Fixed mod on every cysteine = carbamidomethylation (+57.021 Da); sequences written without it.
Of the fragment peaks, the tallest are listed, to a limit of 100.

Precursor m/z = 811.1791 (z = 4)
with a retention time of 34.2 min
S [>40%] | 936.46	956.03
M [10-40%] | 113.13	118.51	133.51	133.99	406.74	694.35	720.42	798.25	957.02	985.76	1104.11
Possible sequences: {"SKLRPAKSQDKSLLDGEGPQAVGGQDVAFSR": "60%"}
Peak labels:
694.35	y6
720.42	b13++
936.46	y9
956.03	b18++
1104.11	b21++

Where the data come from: Sample organism: Homo sapiens. Protease for the digest: trypsin. Measured on Orbitrap Eclipse (HCD).